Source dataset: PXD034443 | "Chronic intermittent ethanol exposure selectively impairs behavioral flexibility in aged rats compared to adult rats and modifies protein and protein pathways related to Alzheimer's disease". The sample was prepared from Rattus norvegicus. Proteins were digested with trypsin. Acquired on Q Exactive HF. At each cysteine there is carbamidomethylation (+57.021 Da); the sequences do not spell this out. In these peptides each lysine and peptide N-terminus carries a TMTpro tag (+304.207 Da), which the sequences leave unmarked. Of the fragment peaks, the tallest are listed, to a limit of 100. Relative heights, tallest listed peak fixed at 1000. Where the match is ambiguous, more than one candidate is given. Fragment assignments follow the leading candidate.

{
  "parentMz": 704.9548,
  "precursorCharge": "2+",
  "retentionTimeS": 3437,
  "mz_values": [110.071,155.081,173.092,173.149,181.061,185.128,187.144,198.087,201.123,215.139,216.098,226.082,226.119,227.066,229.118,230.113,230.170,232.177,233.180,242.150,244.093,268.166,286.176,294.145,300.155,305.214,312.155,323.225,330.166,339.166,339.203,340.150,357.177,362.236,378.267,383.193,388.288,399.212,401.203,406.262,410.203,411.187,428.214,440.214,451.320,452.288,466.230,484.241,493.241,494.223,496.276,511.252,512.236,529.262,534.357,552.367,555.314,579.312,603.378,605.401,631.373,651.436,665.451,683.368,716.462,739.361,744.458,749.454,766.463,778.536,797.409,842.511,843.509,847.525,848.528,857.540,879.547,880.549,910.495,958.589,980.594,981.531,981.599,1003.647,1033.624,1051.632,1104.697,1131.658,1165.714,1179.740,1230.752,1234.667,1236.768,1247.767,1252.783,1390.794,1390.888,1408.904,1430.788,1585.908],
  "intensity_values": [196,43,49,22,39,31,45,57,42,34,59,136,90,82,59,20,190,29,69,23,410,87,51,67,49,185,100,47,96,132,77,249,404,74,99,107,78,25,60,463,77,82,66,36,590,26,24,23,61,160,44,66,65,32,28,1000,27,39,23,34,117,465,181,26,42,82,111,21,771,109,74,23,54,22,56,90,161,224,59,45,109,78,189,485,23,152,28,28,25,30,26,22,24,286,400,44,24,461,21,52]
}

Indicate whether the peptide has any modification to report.
None.

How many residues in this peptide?
The peptide is 7 residues long.

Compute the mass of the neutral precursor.
First m/z − 1.00728, then × 2: 1407.895 Da.

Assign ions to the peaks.
451.320 (y1) | 552.367 (y2) | 665.451 (y3) | 778.536 (y4) | 1003.647 (y6) | 406.262 (b1) | 631.373 (b3) | 744.458 (b4) | 857.540 (b5) | 958.589 (b6) | 534.357 (y2-H2O) | 378.267 (a1) | 603.378 (a3) | 716.462 (a4) | 1408.904 (precursor) | 339.203 (internal PQI) | 452.288 (internal PQIL) | 305.214 (tag ion)

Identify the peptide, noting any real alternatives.
TPQILTK [99%]